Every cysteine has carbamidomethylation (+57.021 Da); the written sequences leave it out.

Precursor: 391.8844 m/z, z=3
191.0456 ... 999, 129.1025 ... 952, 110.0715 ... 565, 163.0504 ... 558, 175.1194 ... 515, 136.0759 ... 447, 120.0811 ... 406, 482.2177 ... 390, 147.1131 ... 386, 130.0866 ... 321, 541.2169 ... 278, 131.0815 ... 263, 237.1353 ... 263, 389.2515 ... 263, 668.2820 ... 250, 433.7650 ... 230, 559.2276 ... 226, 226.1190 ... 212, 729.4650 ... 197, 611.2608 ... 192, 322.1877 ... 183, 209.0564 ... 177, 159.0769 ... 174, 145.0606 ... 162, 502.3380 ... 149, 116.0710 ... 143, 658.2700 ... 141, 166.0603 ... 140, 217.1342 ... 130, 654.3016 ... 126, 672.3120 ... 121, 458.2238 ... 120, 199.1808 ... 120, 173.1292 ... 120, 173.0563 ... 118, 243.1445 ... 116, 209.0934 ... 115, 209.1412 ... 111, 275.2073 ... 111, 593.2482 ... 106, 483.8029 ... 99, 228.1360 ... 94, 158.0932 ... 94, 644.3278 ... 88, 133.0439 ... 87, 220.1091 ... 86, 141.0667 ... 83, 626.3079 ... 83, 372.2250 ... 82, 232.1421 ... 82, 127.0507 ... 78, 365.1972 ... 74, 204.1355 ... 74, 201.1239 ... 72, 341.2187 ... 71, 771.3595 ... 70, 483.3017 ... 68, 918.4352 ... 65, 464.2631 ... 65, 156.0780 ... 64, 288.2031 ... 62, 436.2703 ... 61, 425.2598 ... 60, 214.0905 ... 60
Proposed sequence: EGVHGGLINKK, carrying a sodium ion in place of a proton (+21.982 Da) at an undetermined site
Confidence: probable
Source protein: Profilin-1 (PFN1, P07737)
Peak labels: 147.1131 = y1+ +K | 275.2073 = y2+ +K | 389.2515 = y3+ +N | 502.3380 = y4+ +I | 729.4650 = y7+ +GGL | 433.7650 = y8++ +H | 483.3017 = y9++ +V | 209.0564 = b2+ +E[Cation:Na]G | 559.2276 = b6+ | 672.3120 = b7+ +L | 129.1025 = y1-H2O+ | 130.0866 = y1-NH3+ | 372.2250 = y3-NH3+ | 425.2598 = y8-NH3++ | 191.0456 = b2-H2O+ | 214.0905 = b4-H2O++ | 541.2169 = b6-H2O+ | 654.3016 = b7-H2O+ | 228.1360 = int(GGL) | 341.2187 = int(LIN) | 365.1972 = int(HGGL) | 110.0715 = H immonium

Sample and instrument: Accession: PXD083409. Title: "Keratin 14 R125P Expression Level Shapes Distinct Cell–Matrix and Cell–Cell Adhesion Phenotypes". Organism: Homo sapiens. Sample details: material: integrin adhesion complexes from keratinocytes; time: 72 h culture; extract: DTBP-crosslinked integrin adhesion complex isolation, in-gel trypsin digestion. Digestion was done with trypsin. Acquired on Q Exactive HF.